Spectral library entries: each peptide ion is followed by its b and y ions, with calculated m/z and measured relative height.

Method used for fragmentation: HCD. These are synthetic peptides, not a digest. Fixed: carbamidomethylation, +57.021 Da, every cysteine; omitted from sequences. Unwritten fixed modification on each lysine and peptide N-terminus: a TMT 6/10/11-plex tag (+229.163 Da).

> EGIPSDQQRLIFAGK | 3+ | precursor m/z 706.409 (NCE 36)
359.213;25 = b1, 376.276;11 = y1, 416.234;39 = b2, 433.297;27 = y2, 504.334;30 = y3, 517.340;5 = y7^2, 529.318;97 = b3, 581.369;3 = y8^2,
620.828;20 = b9^2, 626.371;2 = b4, 645.398;100 = y9^2, 651.403;51 = y4, 677.370;5 = b10^2, 702.912;3 = y10^2, 713.403;7 = b5, 733.912;5 = b11^2,
746.428;2 = y11^2, 764.487;22 = y5, 794.954;77 = y12^2, 807.446;6 = b12^2, 828.430;59 = b6, 842.965;4 = b13^2, 851.496;6 = y13^2, 871.475;3 = b14^2,
877.571;22 = y6, 880.007;32 = y14^2, 956.489;11 = b7, 1084.547;4 = b8, 1289.789;1 = y9, 1466.816;1 = b11, 1588.901;7 = y12

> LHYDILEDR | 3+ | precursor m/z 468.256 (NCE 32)
175.119;23 = y1, 240.660;24 = b2^2, 290.146;20 = y2, 322.192;7 = b3^2, 343.254;31 = b1, 379.705;100 = b4^2, 419.188;22 = y3, 436.247;8 = b5^2,
480.313;63 = b2, 530.757;1 = y8^2, 532.273;47 = y4, 643.377;2 = b3, 645.357;33 = y5, 758.403;21 = b4, 760.384;38 = y6, 871.488;3 = b5,
923.447;9 = y7

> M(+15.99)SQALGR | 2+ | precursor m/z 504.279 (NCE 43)
175.119;100 = y1, 232.140;14 = y2, 345.224;8 = y3, 377.206;6 = b1, 416.262;11 = y4, 544.320;48 = y5, 592.296;8 = b3, 631.352;45 = y6,
663.333;9 = b4

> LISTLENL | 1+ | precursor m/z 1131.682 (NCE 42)
343.254;100 = b1, 456.338;35 = b2, 543.370;33 = b3, 644.418;16 = b4, 757.502;3 = b5, 886.545;2 = b6

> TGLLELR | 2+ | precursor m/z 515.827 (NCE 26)
175.119;20 = y1, 288.203;93 = y2, 331.218;4 = b1, 388.239;2 = b2, 501.323;9 = b3, 530.330;1 = y4, 614.407;13 = b4, 643.414;1 = y5,
700.435;6 = y6, 743.450;100 = b5, 856.534;14 = b6

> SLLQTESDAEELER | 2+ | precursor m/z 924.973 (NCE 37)
175.119;99 = y1, 304.162;10 = y2, 317.202;100 = b1, 417.246;33 = y3, 430.286;91 = b2, 543.370;62 = b3, 546.288;33 = y4, 671.429;47 = b4,
675.331;8 = y5, 746.368;84 = y6, 901.519;15 = b6, 948.427;15 = y8, 988.551;4 = b7, 1077.469;6 = y9, 1103.578;17 = b8, 1174.615;3 = b9,
1178.517;12 = y10, 1303.658;6 = b10, 1306.576;6 = y11, 1419.660;6 = y12, 1432.700;2 = b11, 1532.744;2 = y13, 1674.827;6 = b13

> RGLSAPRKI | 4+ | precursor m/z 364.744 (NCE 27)
132.102;12 = y1, 193.639;13 = b1^2, 222.150;4 = b2^2, 278.692;3 = b3^2, 322.208;11 = b4^2, 323.205;23 = b7^3, 357.727;93 = b5^2, 371.760;45 = y4^2,
406.253;4 = b6^2, 407.279;21 = y5^2, 450.795;100 = y6^2, 484.304;5 = b7^2, 489.360;30 = y2, 507.337;11 = y7^2, 535.848;20 = y8^2

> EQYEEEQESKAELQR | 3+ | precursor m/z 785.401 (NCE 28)
175.119;100 = y1, 303.178;11 = y2, 359.213;61 = b1, 416.262;87 = y3, 487.271;33 = b2, 530.819;91 = y7^2, 545.304;13 = y4, 595.341;13 = y8^2,
616.341;19 = y5, 650.335;24 = b3, 659.370;77 = y9^2, 723.891;49 = y10^2, 788.412;30 = y11^2, 852.934;12 = y12^2, 869.930;18 = b10^2, 905.449;14 = b11^2,
908.420;27 = b5, 934.465;11 = y13^2, 969.970;37 = b12^2, 973.599;6 = y6, 998.495;8 = y14^2, 1026.512;13 = b13^2, 1037.463;22 = b6, 1090.542;20 = b14^2

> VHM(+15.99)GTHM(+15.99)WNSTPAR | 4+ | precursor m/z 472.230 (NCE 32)
172.108;19 = y3^2, 175.119;27 = y1, 233.652;15 = b2^2, 246.156;8 = y2, 303.492;5 = b6^3, 307.170;6 = b3^2, 329.239;13 = b1, 343.209;100 = y3,
352.504;9 = b7^3, 386.205;3 = b5^2, 416.209;6 = y7^2, 425.196;3 = y11^3, 444.257;16 = y4, 452.544;5 = b9^3, 454.734;31 = b6^2, 466.298;17 = b2,
481.555;4 = b10^3, 515.238;3 = b11^3, 528.252;22 = b7^2, 531.289;35 = y5, 558.256;3 = y9^2, 621.292;4 = b8^2, 637.291;3 = y11^2, 645.331;25 = y6,
678.313;12 = b9^2, 721.829;3 = b10^2, 771.402;6 = b5, 831.411;9 = y7

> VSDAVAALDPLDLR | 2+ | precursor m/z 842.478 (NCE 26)
175.119;1 = y1, 288.203;16 = y2, 329.239;2 = b1, 531.298;6 = b3, 602.335;1 = b4, 613.367;32 = y5, 701.403;3 = b5, 772.440;2 = b6,
843.477;100 = b7, 956.561;2 = b8, 983.552;1 = y9, 1071.588;23 = b9, 1153.658;3 = y11, 1355.717;1 = y13, 1396.752;5 = b12

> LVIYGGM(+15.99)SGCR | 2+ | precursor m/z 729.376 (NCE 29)
175.119;15 = y1, 343.254;100 = b1, 392.171;11 = y3, 442.323;97 = b2, 555.407;70 = b3, 718.470;41 = b4, 740.281;28 = y7, 775.492;12 = b5,
832.513;12 = b6, 903.345;38 = y8, 979.548;6 = b7, 1016.429;54 = y9, 1115.497;49 = y10, 1123.602;10 = b9, 1283.633;4 = b10

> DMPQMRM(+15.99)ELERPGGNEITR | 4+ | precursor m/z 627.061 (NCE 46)
175.119;100 = y1, 195.129;1 = y3^2, 276.167;10 = y2, 345.197;78 = b1, 389.251;20 = y3, 422.220;9 = y8^2, 476.238;70 = b2, 494.749;10 = b6^2,
500.270;13 = y9^2, 518.293;6 = y4, 564.791;2 = y10^2, 568.267;4 = b7^2, 573.290;8 = b3, 587.288;7 = b12^3, 621.333;8 = y11^2, 632.336;4 = y5,
632.788;2 = b8^2, 685.855;7 = y12^2, 689.358;7 = y6, 701.349;22 = b4, 746.379;21 = y7, 759.372;3 = y13^2, 832.389;6 = b5, 843.432;45 = y8,
1115.534;2 = b17^2